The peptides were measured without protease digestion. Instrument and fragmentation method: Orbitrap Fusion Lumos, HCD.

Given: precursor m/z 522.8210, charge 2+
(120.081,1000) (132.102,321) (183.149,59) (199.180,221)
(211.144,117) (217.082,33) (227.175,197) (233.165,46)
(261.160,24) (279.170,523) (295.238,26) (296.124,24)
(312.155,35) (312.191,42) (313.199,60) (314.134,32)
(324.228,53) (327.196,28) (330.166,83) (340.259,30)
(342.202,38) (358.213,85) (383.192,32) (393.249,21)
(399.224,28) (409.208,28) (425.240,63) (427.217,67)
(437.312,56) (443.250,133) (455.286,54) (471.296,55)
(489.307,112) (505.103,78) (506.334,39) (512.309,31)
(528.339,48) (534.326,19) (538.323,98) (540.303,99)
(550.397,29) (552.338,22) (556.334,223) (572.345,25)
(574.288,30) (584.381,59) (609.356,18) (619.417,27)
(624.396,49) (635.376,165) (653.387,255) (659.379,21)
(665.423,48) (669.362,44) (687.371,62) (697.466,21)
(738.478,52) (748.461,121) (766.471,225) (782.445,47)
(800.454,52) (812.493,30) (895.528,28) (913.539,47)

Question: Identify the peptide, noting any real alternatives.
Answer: ILLDTPLFL (confident)

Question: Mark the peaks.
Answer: F immonium (120.081); y1+ (132.102); internal PL-CO (183.149); a2+ (199.180); internal PL (211.144); internal DT (217.082); b2+ (227.175); y2-H2O+ (261.160); y2+ (279.170); internal DTP-H2O (296.124); internal LDT-H2O (312.155); internal TPL (312.191); internal DTP (314.134); internal LDT (330.166); b3+ (340.259); internal LLD (342.202); internal PLF (358.213); internal LDTP (427.217); internal LLDT (443.250); b4+ (455.286); y4-H2O+ (471.296); y4+ (489.307); a5+ (528.339); b5-H2O+ (538.323); b5+ (556.334); y5-H2O+ (572.345); b6-H2O+ (635.376); b6+ (653.387); y6-H2O+ (687.371); a7+ (738.478); b7-H2O+ (748.461); b7+ (766.471); y7-H2O+ (800.454); b8-H2O+ (895.528); b8+ (913.539)